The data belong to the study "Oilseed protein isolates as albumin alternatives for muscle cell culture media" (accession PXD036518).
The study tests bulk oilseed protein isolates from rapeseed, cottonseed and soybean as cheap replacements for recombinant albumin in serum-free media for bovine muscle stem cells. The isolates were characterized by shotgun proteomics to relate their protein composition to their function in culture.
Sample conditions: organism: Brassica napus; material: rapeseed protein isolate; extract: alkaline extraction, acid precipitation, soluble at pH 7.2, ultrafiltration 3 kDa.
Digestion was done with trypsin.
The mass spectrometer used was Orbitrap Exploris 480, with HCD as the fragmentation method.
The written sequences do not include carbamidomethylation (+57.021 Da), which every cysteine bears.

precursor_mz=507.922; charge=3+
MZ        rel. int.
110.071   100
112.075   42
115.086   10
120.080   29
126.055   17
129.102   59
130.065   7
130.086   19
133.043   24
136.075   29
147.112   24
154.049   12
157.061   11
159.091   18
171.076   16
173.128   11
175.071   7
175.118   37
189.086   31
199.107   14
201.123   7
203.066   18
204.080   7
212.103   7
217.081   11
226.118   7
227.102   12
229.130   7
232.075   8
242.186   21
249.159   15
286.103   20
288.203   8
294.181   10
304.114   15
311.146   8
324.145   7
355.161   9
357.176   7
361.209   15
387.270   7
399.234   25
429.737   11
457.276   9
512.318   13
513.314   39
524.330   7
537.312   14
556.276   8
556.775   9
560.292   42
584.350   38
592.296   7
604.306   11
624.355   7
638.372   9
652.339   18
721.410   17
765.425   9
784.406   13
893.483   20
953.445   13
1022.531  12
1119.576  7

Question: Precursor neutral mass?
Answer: Mass (neutral) 1520.744 Da, computed as (m/z − 1.00728) × 3.

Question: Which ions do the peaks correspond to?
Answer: 175.118 y1 +R; 537.312 y4 +YAK; 652.339 y5 +D; 765.425 y6 +L; 893.483 y7 +Q; 1022.531 y8 +E; 1119.576 y9 +P; 560.292 y9 2+; 203.066 b2 +SD; 304.114 b3 +T; 286.103 b3-H2O; 175.071 a2; 355.161 internal PEQ; 357.176 internal QLD; 136.075 Imm-Y

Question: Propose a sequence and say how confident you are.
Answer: SDTVPEQLDYAKR (prob. 99%)

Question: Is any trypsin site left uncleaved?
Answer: The peptide has 1, after K12.

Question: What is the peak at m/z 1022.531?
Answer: m/z: 1022.531 | Ion: y8 | Description: the last 8 residues (EQLDYAKR), charge 1+